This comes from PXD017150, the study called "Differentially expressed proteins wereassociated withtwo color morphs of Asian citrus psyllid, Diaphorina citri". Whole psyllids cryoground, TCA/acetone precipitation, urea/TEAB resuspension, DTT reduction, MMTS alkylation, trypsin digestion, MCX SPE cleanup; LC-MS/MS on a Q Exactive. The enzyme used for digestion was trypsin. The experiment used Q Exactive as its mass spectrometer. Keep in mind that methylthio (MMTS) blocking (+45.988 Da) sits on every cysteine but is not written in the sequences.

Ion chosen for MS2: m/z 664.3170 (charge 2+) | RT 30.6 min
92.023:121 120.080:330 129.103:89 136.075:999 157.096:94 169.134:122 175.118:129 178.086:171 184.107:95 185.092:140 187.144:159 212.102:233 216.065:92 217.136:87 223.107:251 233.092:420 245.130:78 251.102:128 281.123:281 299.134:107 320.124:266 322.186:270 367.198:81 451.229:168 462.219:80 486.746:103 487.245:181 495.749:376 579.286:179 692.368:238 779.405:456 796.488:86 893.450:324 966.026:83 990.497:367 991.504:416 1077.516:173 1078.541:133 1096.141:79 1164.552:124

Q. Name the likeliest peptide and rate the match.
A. YSSPNSIQEFR
Chance of being right: 0.99
Runners-up: n/a

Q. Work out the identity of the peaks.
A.
175.12 y1
322.19 y2
451.23 y3
579.29 y4
692.37 y5
779.41 y6
893.45 y7
990.50 y8
495.75 y8^2
1077.52 y9
1164.55 y10
251.10 b2
486.75 y8-H2O^2
487.25 y8-NH3^2
233.09 b2-H2O
320.12 b3-H2O
223.11 a2
157.10 internal SP-CO
184.11 internal PN-CO
185.09 internal SP
212.10 internal PN
281.12 internal SPN-H2O
299.13 internal SPN
120.08 F immonium
136.08 Y immonium
991.50 y8 iso1

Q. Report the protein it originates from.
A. LOW QUALITY PROTEIN: apolipophorins-like (LOC103505251, A0A3Q0IJI9), residues 1389 to 1399.

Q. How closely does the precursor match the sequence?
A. -0.7 ppm, based on a calculated m/z of 664.3175.